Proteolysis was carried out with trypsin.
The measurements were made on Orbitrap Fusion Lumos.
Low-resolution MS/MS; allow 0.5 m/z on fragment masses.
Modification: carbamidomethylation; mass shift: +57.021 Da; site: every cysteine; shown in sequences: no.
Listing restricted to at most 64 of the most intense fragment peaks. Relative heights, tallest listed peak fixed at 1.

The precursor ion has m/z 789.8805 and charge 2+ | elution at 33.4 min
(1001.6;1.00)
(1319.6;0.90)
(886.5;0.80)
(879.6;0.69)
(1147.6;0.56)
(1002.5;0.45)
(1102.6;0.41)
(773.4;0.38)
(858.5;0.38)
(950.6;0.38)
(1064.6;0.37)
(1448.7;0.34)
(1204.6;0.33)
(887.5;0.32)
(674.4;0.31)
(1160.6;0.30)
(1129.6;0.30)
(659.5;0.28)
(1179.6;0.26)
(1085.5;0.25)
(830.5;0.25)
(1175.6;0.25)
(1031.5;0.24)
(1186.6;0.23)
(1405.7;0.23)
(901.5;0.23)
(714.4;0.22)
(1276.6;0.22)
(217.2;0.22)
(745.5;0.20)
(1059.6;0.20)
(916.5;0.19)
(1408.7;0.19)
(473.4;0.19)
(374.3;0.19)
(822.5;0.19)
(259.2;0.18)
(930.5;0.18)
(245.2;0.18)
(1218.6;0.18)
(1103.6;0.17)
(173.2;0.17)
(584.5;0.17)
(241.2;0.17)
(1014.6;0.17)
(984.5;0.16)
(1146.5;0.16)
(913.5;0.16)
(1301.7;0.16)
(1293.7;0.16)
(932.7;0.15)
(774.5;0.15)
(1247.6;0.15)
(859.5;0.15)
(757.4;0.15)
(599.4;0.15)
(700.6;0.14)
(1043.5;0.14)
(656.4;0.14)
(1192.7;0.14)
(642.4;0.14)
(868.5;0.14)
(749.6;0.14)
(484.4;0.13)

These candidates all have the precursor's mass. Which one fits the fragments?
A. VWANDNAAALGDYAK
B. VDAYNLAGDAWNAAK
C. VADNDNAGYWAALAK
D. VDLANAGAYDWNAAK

C. In terms of matched b and y ions, the counts are 4 for A, 1 for B, 11 for C and 1 for D.

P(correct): 0.99
Assigned peaks: 473.4 = y5; 659.5 = y6; 822.5 = y7; 879.6 = y8; 950.6 = y9; 1064.6 = y10; 1179.6 = y11; 1293.7 = y12; 1408.7 = y13; 757.4 = b8; 642.4 = y6-17; 1276.6 = y12-17